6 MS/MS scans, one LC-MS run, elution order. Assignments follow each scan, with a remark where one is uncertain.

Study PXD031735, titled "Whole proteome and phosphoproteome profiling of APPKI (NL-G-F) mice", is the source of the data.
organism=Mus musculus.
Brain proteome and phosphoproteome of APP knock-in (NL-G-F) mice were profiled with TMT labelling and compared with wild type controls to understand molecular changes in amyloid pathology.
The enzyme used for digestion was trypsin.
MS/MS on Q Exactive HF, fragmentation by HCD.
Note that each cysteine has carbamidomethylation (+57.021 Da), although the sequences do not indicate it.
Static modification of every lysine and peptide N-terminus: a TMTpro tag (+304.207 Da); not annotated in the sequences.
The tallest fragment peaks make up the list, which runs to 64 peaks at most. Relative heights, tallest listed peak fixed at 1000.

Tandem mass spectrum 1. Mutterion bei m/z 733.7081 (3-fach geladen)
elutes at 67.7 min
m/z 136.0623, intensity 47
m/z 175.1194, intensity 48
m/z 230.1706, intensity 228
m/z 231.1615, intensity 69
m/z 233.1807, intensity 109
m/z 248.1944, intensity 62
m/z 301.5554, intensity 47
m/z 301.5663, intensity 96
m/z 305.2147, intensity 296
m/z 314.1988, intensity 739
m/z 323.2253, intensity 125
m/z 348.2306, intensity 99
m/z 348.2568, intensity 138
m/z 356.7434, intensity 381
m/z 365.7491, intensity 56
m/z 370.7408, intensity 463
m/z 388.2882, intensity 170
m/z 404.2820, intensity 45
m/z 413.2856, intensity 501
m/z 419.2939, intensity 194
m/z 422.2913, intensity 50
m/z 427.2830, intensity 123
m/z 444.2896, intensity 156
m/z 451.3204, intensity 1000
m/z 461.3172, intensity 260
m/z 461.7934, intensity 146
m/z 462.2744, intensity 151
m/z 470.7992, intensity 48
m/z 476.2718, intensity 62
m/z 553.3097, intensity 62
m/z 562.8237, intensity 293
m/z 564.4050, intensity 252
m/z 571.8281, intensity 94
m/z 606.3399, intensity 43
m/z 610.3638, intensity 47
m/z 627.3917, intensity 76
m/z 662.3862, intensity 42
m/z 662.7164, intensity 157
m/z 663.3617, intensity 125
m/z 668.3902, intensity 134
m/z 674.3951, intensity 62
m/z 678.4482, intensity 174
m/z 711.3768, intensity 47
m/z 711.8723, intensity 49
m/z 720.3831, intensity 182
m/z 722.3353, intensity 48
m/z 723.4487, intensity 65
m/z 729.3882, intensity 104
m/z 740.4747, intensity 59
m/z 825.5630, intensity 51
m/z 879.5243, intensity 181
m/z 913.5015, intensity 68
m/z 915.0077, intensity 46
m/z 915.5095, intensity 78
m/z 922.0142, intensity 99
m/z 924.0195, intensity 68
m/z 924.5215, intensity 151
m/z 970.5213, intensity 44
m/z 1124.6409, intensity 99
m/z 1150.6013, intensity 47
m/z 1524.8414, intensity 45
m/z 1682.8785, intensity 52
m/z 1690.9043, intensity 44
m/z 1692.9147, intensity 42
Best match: RPS(ph)LISS(ph)DSNNLK
Confidence in the match: uncertain
Other possibilities: RPS(ph)LISSDS(ph)NNLK [outside chance]; RPS(ph)LIS(ph)SDSNNLK [outside chance]
Too few site-determining ions to place the modification firmly.
From protein: Transmembrane protein 25 (Tmem25, Q9DCF1)
Taxon: Mus musculus
Measured neutral mass: 2198.102 Da
Assignments (best match): b1++ at 231.16; cleaved tag at 305.21; b3-H3PO4++ at 314.20; b4-H3PO4++ at 370.74; b5-H3PO4++ at 427.28; y1+ at 451.32; b1+ at 461.32; b6-H3PO4++ at 470.80; b5++ at 476.27; y2+ at 564.41; b3-H3PO4+ at 627.39; y3+ at 678.45; b4-H3PO4+ at 740.47; y5+ at 879.52; y8-H3PO4+ at 1150.60

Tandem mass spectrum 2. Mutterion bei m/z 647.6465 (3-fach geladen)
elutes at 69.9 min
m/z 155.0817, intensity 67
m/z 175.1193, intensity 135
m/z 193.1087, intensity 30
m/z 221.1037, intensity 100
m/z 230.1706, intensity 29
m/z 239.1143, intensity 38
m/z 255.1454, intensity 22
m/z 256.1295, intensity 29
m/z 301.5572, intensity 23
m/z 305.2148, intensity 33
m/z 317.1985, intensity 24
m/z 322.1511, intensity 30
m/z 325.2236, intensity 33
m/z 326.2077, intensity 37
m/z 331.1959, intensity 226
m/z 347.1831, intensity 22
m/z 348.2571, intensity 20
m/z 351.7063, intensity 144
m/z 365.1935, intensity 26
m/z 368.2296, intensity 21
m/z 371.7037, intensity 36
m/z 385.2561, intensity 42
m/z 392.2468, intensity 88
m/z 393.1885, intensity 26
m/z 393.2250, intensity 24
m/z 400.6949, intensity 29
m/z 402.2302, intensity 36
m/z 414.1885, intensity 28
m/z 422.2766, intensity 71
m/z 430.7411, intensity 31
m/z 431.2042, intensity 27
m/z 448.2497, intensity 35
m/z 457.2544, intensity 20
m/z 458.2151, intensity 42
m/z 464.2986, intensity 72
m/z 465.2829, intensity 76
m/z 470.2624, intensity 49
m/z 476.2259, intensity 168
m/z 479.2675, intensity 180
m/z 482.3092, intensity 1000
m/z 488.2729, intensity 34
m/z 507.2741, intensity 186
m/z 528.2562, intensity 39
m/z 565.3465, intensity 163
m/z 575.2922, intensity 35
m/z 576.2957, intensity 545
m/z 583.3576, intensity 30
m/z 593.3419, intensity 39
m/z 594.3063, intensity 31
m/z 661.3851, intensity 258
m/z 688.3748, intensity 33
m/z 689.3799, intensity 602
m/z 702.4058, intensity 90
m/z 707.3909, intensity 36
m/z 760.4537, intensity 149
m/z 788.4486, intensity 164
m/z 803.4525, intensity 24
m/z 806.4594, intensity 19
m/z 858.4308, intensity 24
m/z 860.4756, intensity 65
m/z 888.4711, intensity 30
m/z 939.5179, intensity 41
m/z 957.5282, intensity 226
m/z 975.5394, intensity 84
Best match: SDS(ph)LVPGTHT(ph)PPIR
Confidence in the match: secure
Mods: phosphorylation on S3 and phosphorylation on T10
Molecular formula: C72[13C]7H132N20[15N]2O30P2
From protein: Phosphatase and actin regulator 1 (Phactr1, Q2M3X8)
Taxon: Mus musculus
Measured neutral mass: 1939.918 Da
Assignments: int(PG) at 155.08; y1+ at 175.12; int(TH-H2O) at 221.10; int(TH) at 239.11; int(PGT) at 256.13; cleaved tag at 305.21; y6-H3PO4++ at 351.71; y3-NH3+ at 368.23; y3+ at 385.26; b1+ at 392.25; int(PGTH) at 393.19; y6++ at 400.69; y7-H3PO4++ at 402.23; y8-H3PO4++ at 430.74; y4-H2O+ at 464.30; y4-NH3+ at 465.28; y9-H3PO4++ at 479.27; y4+ at 482.31; b2+ at 507.27; y9++ at 528.26; y5-H3PO4+ at 565.35; b3-H3PO4+ at 576.30; b4-H3PO4+ at 689.38; y6-H3PO4+ at 702.41; b5-H3PO4+ at 788.45; y7-H3PO4+ at 803.45; y8-H3PO4+ at 860.48; y9-H3PO4+ at 957.53

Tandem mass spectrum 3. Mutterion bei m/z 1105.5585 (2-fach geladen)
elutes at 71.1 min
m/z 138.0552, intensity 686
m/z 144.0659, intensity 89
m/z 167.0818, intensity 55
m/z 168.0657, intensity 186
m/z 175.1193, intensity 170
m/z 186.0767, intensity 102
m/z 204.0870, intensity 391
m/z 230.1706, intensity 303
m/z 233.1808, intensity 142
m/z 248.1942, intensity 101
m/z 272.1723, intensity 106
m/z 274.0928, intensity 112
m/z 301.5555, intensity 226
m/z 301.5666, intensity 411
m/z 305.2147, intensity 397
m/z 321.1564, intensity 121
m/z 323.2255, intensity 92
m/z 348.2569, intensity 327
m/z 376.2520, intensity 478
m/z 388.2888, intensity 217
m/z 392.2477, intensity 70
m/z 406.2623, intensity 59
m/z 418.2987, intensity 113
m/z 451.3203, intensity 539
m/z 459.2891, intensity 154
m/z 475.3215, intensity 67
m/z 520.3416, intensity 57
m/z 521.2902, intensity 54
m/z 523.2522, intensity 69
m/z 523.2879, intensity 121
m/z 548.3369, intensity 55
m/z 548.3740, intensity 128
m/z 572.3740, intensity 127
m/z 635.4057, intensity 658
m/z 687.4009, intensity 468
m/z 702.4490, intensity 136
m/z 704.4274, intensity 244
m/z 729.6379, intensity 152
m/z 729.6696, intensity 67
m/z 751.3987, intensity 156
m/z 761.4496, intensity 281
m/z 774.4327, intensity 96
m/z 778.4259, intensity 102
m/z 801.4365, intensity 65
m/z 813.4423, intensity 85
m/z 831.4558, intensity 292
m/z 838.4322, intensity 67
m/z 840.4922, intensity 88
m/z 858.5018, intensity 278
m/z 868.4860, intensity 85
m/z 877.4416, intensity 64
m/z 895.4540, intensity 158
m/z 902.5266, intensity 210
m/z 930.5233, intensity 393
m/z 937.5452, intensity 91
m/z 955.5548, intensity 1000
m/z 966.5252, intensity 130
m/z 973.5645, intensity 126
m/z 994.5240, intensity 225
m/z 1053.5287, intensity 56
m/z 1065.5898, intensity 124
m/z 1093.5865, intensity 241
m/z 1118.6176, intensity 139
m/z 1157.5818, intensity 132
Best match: AM(ox)LDSGVYPPGS(ph)PSK
Confidence in the match: secure
Mods: oxidation on M2 and phosphorylation on S12
Molecular formula: C82[13C]14H155N18[15N]4O32PS
From protein: SNARE-associated protein Snapin (Snapin, Q9Z266)
Taxon: Mus musculus
Measured neutral mass: 2209.102 Da
Assignments: cleaved tag at 305.21; a1+ at 348.26; b1+ at 376.25; y1+ at 451.32; b2-CH4SO+ at 459.29; y2-H2O+ at 520.34; b2+ at 523.29; b3-CH4SO+ at 572.37; y3+ at 635.41; b4-CH4SO+ at 687.40; y4-H3PO4+ at 704.43; b4+ at 751.40; y5-H3PO4+ at 761.45; b5-CH4SO+ at 774.43; b6-CH4SO+ at 831.46; b5+ at 838.43; y6-H3PO4+ at 858.50; b6-H2O+ at 877.44; b6+ at 895.45; b7-CH4SO+ at 930.52; y7-H3PO4+ at 955.55; a7+ at 966.53; b7+ at 994.52; y7+ at 1053.53; b8-CH4SO+ at 1093.59; y8-H3PO4+ at 1118.62; b8+ at 1157.58

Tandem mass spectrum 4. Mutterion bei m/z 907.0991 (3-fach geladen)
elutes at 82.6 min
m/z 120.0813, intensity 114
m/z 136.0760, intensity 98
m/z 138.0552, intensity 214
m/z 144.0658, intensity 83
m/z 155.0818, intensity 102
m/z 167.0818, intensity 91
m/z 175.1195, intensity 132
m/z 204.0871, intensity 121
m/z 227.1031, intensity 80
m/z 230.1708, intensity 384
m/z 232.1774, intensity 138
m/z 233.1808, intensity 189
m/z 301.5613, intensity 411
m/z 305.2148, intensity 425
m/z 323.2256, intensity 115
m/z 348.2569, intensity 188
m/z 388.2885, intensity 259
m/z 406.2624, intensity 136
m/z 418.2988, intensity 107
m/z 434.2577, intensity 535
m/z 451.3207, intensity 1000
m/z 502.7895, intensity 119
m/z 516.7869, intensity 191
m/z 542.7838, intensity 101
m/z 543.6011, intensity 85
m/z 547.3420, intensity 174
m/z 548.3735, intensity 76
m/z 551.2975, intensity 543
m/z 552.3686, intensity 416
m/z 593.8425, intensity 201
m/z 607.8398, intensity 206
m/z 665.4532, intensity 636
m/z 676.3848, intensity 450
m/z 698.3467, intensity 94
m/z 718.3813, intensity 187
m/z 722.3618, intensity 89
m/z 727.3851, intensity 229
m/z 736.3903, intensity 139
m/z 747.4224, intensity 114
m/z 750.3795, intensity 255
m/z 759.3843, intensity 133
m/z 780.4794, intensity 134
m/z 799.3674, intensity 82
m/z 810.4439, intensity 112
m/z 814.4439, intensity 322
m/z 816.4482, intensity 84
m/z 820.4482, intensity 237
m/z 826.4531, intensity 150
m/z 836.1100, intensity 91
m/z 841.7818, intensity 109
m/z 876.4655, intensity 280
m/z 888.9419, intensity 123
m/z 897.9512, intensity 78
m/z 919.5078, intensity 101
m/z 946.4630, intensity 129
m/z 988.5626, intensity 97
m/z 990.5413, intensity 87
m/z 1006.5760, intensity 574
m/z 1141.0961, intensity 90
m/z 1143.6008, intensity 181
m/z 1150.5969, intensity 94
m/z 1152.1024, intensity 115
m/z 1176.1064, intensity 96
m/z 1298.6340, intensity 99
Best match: ELEAERS(ph)LM(ox)SS(ph)PEDLTK
Confidence in the match: probable
Other possibilities: ELEAERS(ph)LM(ox)S(ph)SPEDLTK [outside chance]
Too few site-determining ions to place the modification firmly.
Mods: phosphorylation on S7, oxidation on M9 and phosphorylation on S11
Molecular formula: C96[13C]14H187N23[15N]4O45P2S
From protein: Microtubule-associated protein 1B (Map1b, P14873)
Taxon: Mus musculus
Measured neutral mass: 2718.275 Da
Assignments (best match): int(PE) at 227.10; cleaved tag at 305.21; a1+ at 406.26; b1+ at 434.26; y1+ at 451.32; b6++ at 516.79; b2+ at 547.34; b7-H3PO4++ at 551.30; y2+ at 552.37; b8-H3PO4++ at 607.84; y3+ at 665.45; b3+ at 676.38; b4+ at 747.42; y4+ at 780.48; b5+ at 876.47; y6-H2O+ at 988.56; y6+ at 1006.58

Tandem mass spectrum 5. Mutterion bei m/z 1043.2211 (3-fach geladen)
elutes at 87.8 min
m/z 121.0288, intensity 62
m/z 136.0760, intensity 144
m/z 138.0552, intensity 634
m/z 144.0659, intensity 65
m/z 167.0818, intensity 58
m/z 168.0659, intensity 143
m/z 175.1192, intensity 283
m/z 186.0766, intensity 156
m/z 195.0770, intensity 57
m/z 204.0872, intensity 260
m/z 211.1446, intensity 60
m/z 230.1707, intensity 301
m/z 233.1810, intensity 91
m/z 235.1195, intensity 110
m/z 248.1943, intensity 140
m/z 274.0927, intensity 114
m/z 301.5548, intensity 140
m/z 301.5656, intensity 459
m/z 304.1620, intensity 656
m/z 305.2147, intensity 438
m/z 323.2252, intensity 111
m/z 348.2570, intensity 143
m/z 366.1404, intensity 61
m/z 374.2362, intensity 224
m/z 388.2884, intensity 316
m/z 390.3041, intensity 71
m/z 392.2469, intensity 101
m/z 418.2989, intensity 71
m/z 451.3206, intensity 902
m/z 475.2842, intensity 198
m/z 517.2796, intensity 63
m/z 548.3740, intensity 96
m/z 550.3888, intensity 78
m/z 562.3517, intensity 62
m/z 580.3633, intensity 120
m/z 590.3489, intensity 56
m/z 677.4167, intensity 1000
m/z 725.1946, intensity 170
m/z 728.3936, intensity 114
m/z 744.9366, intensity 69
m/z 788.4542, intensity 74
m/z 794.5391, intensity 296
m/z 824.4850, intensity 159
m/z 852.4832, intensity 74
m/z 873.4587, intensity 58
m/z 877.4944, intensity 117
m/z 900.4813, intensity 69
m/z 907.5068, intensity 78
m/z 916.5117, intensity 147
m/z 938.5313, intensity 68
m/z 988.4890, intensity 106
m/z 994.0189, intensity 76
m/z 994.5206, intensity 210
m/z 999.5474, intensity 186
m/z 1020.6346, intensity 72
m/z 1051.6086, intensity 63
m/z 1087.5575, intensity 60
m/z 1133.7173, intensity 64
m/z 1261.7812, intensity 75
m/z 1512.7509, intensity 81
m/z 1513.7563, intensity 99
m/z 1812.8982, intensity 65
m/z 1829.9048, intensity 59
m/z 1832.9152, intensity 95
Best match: GKPELQS(ph)SASQQM(ox)LNFPEK
Confidence in the match: uncertain
Other possibilities: GKPELQSS(ph)ASQQM(ox)LNFPEK [uncertain]
Too few site-determining ions to place the modification firmly.
From protein: SWI/SNF related, matrix associated, actin dependent regulator of chromatin, subfamily c, member 2 (Smarcc2, Q3UID0)
Taxon: Mus musculus
Measured neutral mass: 3126.641 Da
Assignments (best match): cleaved tag at 305.21; y1+ at 451.32; y2-H2O+ at 562.35; y2+ at 580.36; y3+ at 677.42; b9-H3PO4++ at 744.94; b10-H3PO4++ at 788.45; b2+ at 794.54; y4+ at 824.49; b11-H3PO4++ at 852.48; b12-H3PO4++ at 916.51; y5+ at 938.53; b4+ at 1020.63; y6+ at 1051.61; b5+ at 1133.72; b6+ at 1261.78

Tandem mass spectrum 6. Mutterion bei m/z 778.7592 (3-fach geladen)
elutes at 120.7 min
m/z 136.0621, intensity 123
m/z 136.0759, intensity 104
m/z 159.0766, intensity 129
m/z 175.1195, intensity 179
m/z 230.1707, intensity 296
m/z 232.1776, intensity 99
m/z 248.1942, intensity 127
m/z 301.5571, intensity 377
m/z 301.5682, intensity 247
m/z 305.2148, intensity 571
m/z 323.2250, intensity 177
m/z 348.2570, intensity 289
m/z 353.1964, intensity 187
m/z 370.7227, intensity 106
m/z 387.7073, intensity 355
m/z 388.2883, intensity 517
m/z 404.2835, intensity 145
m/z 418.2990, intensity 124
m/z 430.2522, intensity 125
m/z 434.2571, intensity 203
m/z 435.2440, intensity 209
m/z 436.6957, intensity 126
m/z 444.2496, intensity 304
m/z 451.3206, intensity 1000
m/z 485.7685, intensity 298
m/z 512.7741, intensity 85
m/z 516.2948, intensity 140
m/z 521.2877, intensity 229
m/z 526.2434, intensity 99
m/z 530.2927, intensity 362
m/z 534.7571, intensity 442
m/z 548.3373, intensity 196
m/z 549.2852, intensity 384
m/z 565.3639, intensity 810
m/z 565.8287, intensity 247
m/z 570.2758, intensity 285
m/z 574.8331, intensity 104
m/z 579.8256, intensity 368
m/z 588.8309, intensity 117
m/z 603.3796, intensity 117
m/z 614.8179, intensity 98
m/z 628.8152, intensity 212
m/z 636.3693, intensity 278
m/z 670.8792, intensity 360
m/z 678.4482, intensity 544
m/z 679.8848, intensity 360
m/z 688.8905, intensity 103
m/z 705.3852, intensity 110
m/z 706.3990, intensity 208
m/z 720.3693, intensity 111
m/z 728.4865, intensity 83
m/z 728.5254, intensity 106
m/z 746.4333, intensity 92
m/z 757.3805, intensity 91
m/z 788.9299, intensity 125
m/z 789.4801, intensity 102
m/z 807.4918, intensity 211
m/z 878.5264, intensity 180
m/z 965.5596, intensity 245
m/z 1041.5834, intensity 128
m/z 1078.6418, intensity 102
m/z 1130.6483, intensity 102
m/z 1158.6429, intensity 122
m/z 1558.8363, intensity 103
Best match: EDRS(ph)LTAVLSAELNK
Confidence in the match: secure
Mods: phosphorylation on S4
Molecular formula: C85[13C]14H171N22[15N]4O35P
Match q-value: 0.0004
From protein: Reticulon-4 (Rtn4, Q99P72)
Taxon: Mus musculus
Measured neutral mass: 2333.256 Da
Assignments: int(SA) at 159.08; cleaved tag at 305.21; b3++ at 353.20; b4-H3PO4++ at 387.71; b1+ at 434.26; b4++ at 436.70; b5-H3PO4++ at 444.25; y1+ at 451.32; a2+ at 521.29; b7-H3PO4++ at 530.29; b6-H2O++ at 534.76; y2-NH3+ at 548.34; b2+ at 549.29; y2+ at 565.36; b7-H2O++ at 570.28; b8-H3PO4++ at 579.83; b8++ at 628.82; b9-H3PO4++ at 636.37; y3+ at 678.45; b10-H3PO4++ at 679.88; b3+ at 705.39; y4-H2O+ at 789.48; y4+ at 807.49; y5+ at 878.53; y6+ at 965.56; y7+ at 1078.64; b8-H3PO4+ at 1158.64; b12-H3PO4+ at 1558.84